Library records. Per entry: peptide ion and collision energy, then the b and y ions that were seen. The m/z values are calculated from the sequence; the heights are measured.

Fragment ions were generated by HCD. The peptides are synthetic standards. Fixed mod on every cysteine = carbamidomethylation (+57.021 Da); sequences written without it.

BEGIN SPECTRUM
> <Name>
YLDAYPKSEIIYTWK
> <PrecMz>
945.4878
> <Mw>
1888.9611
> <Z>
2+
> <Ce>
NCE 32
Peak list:
147.113:28 y1
277.155:31 b2
333.192:50 y2
392.182:100 b3
434.240:33 y3
463.219:43 b4
584.324:4 y9(2+)
597.303:33 y4
626.282:7 b5
632.850:30 y10(2+)
710.387:18 y5
714.382:9 y11(2+)
749.901:6 y12(2+)
807.414:13 y13(2+)
823.471:8 y6
863.956:5 y14(2+)
938.462:3 b8
952.514:7 y7
1039.546:25 y8
1067.504:10 b9
1167.641:9 y9
1180.589:20 b10
1264.694:96 y10
1293.672:11 b11
1427.757:11 y11
1456.736:4 b12
1498.794:3 y12
1557.784:2 b13
1613.821:6 y13
END SPECTRUM

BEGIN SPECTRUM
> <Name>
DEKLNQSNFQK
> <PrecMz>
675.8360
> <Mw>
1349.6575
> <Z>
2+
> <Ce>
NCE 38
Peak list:
147.113:62 y1
245.077:34 b2
275.171:40 y2
364.682:1 b6(2+)
373.172:24 b3
422.240:71 y3
433.212:5 y7(2+)
465.220:2 b8(2+)
486.256:77 b4
536.283:44 y4
538.754:2 b9(2+)
553.801:20 y9(2+)
600.299:21 b5
618.323:6 y10(2+)
623.315:80 y5
728.357:10 b6
751.373:31 y6
815.389:15 b7
865.416:100 y7
929.432:14 b8
978.500:71 y8
1076.501:5 b9
1106.595:13 y9
END SPECTRUM

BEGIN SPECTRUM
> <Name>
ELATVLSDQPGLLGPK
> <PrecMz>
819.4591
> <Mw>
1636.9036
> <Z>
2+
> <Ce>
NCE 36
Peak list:
147.113:4 y1
243.134:39 b2
244.166:14 y2
301.187:48 y3
314.171:13 b3
414.271:41 y4
415.219:9 b4
514.287:5 b5
527.355:11 y5
584.377:7 y6
681.429:100 y7
809.488:14 y8
924.515:19 y9
1011.547:53 y10
1124.631:47 y11
1223.699:11 y12
1324.747:6 y13
END SPECTRUM

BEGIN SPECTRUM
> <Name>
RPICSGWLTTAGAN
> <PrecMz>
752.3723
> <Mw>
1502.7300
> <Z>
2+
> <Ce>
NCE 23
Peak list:
133.061:24 y1
204.098:10 y2
261.119:23 y3
332.156:19 y4
433.204:18 y5
485.750:6 b8(2+)
527.276:8 b4
534.252:13 y6
536.274:7 b9(2+)
586.798:7 b10(2+)
622.316:15 b11(2+)
650.827:100 b12(2+)
686.346:54 b13(2+)
857.409:13 b7
970.493:36 b8
1071.540:42 b9
1172.588:31 b10
1243.625:48 b11
1300.647:24 b12
1371.684:13 b13
END SPECTRUM

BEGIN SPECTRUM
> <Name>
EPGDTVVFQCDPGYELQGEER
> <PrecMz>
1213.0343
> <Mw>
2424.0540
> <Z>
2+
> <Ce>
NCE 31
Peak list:
175.119:2 y1
304.162:5 y2
490.226:10 y4
500.199:2 b5
599.267:8 b6
618.284:6 y5
698.336:7 b7
731.368:9 y6
860.411:8 y7
1177.548:100 y10
1292.575:8 y11
1452.606:15 y12
1580.665:16 y13
1727.733:22 y14
1826.801:10 y15
END SPECTRUM

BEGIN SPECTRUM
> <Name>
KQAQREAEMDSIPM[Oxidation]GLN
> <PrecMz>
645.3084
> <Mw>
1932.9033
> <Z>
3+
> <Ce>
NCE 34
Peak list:
133.061:100 y1
246.145:18 y2
471.244:12 b8(2+)
536.764:9 b9(2+)
547.254:46 y5
594.277:38 b10(2+)
637.793:97 b11(2+)
694.335:79 b12(2+)
812.437:6 b7
844.890:10 b15(2+)
901.432:6 b16(2+)
941.480:11 b8
1187.547:13 b10
1274.579:13 b11
1387.663:21 b12
END SPECTRUM